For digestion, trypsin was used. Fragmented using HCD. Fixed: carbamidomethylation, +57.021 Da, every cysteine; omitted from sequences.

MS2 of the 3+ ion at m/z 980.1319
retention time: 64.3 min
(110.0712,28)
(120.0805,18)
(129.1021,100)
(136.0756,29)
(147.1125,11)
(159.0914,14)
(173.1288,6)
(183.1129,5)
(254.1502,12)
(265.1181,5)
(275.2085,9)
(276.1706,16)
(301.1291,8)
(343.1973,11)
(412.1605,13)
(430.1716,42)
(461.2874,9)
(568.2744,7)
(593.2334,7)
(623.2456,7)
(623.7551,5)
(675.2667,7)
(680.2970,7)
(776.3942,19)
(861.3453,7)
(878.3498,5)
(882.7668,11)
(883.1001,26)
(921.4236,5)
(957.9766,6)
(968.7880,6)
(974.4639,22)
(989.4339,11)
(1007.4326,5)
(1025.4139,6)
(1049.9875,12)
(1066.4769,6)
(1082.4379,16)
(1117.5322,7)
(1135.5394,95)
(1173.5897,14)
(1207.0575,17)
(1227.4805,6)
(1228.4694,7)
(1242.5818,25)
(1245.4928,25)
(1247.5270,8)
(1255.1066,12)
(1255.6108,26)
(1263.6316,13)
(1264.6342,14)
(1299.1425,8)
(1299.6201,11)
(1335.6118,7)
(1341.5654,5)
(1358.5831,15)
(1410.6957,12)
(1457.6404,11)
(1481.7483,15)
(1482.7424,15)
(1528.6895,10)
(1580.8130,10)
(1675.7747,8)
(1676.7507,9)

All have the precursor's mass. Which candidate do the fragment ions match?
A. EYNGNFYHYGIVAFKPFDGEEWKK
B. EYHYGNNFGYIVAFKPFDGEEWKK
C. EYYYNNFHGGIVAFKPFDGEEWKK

Candidate B: EYHYGNNFGYIVAFKPFDGEEWKK.

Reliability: firm, 99%
Peak labels:
y1	147.1125
y2	275.2085
y3	461.2874
y6	776.3942
y9	1135.5394
y9 2+	568.2744
y10	1263.6316
y11	1410.6957
y12	1481.7483
y13	1580.8130
y20 2+	1173.5897
y21 2+	1255.1066
y22 3+	882.7668
b3	430.1716
b4	593.2334
b7	878.3498
b8	1025.4139
b9	1082.4379
b10	1245.4928
b10 2+	623.2456
b11	1358.5831
b12	1457.6404
b13	1528.6895
b14	1675.7747
y1-H2O	129.1021
y9-H2O	1117.5322
b3-H2O	412.1605
b10-H2O	1227.4805
b10-NH3	1228.4694
b11-NH3	1341.5654
a2	265.1181
p-NH3 3+	974.4639
internal-FK	276.1706
internal-YH	301.1291
internal-PFDGEE	675.2667
immonium H	110.0712
immonium F	120.0805
immonium Y	136.0756
immonium W	159.0914
y22 3+ M+1	883.1001
y21 2+ M+1	1255.6108
y10 M+1	1264.6342
y12 M+1	1482.7424